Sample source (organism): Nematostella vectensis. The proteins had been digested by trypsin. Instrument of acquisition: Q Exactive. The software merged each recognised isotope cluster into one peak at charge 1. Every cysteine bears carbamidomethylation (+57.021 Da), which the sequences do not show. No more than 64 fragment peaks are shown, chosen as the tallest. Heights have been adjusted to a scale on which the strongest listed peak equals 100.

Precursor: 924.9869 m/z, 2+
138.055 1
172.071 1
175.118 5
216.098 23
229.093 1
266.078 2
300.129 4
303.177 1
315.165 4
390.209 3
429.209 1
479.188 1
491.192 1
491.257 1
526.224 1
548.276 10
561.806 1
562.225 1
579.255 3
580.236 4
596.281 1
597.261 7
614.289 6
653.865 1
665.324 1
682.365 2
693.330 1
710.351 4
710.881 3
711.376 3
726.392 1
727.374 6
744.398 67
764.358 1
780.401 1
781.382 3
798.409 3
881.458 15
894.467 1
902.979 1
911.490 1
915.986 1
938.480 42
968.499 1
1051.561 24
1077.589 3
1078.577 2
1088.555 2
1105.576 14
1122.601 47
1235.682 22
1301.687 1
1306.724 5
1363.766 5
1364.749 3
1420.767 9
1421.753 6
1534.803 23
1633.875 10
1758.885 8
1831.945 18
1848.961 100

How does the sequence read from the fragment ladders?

Charge 2+ and m/z 924.9869 put the neutral mass of the precursor at 1847.959 Da.

y ions: C-terminus first, starting mass water plus a proton (19.018):
y1 175.118: +156.100 = R
y? 303.177: +128.059 = tentatively Q, or A + G, order unknown
y? 390.209: +87.032 = S
y? 491.257: +101.048 = T
y? 548.276: +57.019 = G
y? 744.398: +196.122 = tentatively P + V, order unknown
y? 881.458: +137.060 = H
y? 938.480: +57.022 = G
y? 1051.561: +113.081 = L/I
y? 1122.601: +71.040 = A
y? 1235.682: +113.081 = L/I
y? 1306.724: +71.042 = A
y? 1420.767: +114.043 = a mass that would fit N, or G + G
y? 1534.803: +114.036 = N
y? 1633.875: +99.072 = V
Spacing between the final y ion and MH+: 215.09 = tentatively N + T, or Q + S, order unknown

b ladder, starting at 1.007 for a proton, read from the N-terminus:
b2 216.098: +215.091 = tentatively N + T, or Q + S, order unknown
b3 315.165: +99.067 = V
b4 429.209: +114.044 = N
b? 614.289: +185.080 = tentatively A + N, or G + Q, order unknown
b? 727.374: +113.085 = L/I
b? 798.409: +71.035 = A
b? 911.490: +113.081 = L/I
b? 1105.576: +194.086 = tentatively G + H, or P + P, order unknown
b? 1301.687: +196.111 = tentatively P + V, order unknown

Sequence with mass gaps: {215.091}VN{114.043}ALALGH{196.111}GTS{128.059}R. Read L as L or I.

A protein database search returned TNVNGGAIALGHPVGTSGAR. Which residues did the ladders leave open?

Gap 215.091 -> TN (215.091)
Gap 114.043 -> GG (114.043)
Gap 196.111 -> PV (196.121)
Gap 128.059 -> GA (128.059)
Total: 1847.960 Da calculated, 1847.959 Da from the precursor.

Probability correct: 0.99
Assigned peaks:
m/z 172.071: int NG
m/z 175.118: y1
m/z 216.098: b2
m/z 229.093: int NGG
m/z 300.129: int NGGA
m/z 303.177: y3
m/z 315.165: b3
m/z 390.209: y4
m/z 429.209: b4
m/z 491.257: y5
m/z 526.224: b6-17
m/z 548.276: y6
m/z 561.806: y12^2
m/z 596.281: b7-18
m/z 597.261: b7-17
m/z 614.289: b7
m/z 653.865: y14^2
m/z 710.351: b8-17
m/z 710.881: y16^2
m/z 711.376: y16^2 isotope
m/z 726.392: y8-18
m/z 727.374: b8
m/z 744.398: y8
m/z 780.401: b9-18
m/z 781.382: b9-17
m/z 798.409: b9
m/z 881.458: y9
m/z 894.467: b10-17
m/z 911.490: b10
m/z 915.986: p-18^2
m/z 938.480: y10
m/z 1051.561: y11
m/z 1088.555: b12-17
m/z 1105.576: b12
m/z 1122.601: y12
m/z 1235.682: y13
m/z 1301.687: b14
m/z 1306.724: y14
m/z 1420.767: y16
m/z 1534.803: y17
m/z 1633.875: y18
m/z 1848.961: p